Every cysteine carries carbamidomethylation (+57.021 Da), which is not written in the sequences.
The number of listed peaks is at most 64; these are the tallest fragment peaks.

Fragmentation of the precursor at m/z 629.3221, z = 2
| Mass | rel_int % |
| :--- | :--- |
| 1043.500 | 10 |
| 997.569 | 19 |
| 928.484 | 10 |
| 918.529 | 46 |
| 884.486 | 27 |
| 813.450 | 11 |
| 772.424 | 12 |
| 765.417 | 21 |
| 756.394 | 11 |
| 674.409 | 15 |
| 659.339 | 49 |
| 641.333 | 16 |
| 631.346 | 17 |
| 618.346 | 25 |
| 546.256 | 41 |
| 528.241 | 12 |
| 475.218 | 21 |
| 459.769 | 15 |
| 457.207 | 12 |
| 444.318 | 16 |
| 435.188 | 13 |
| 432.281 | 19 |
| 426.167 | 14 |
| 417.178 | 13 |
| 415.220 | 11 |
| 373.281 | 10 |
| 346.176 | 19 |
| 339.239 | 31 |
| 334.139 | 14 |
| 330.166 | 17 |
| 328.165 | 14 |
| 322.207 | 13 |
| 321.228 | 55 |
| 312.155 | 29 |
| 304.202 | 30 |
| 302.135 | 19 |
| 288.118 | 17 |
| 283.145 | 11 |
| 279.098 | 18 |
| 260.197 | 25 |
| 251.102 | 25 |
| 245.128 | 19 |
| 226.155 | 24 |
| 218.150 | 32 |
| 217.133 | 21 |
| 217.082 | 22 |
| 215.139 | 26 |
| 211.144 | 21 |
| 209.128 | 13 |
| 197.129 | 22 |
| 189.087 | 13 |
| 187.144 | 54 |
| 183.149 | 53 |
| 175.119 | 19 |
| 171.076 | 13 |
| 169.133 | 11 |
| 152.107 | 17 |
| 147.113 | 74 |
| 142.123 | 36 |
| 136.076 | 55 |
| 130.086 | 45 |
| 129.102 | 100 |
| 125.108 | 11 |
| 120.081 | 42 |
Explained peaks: 147.113 (y1); 218.150 (y2); 432.281 (y4); 618.346 (y6); 765.417 (y7); 928.484 (y8); 1043.500 (y9); 215.139 (b2); 330.166 (b3); 129.102 (y1-18); 130.086 (y1-17); 197.129 (b2-18); 312.155 (b3-18); 475.218 (b4-18); 187.144 (a2); 288.118 (ADT internal); 334.139 (FAD internal); 426.167 (DYF internal); 435.188 (FADT internal); 120.081 (F immonium); 136.076 (Y immonium)
Possible peptides:
#1 LTDYFADTIAK (0.99)
Modified residues: none
Chemical formula: C58H88N12O19
Calculated monoisotopic mass: 1256.6289 Da
Precursor error: +0.6 ppm
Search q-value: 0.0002
Order not fixed by the main ion series: L1-T2, A6-D7, T8-I9
Looks chimeric with: KPLPFTEALIK [z=2] - 226.155 (b2); 260.197 (y2); 339.239 (b3); 373.281 (y3); 444.318 (y4); 674.409 (y6); 813.450 (b7); 884.486 (b8); 918.529 (y8); 997.569 (b9)

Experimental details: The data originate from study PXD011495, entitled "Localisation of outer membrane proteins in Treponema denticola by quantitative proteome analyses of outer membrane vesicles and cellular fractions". Sample from Treponema denticola ATCC 35405. Conditions of this sample: strain: ATCC 35405. Peptides were produced with trypsin as the protease. Instrument for these spectra: Q Exactive.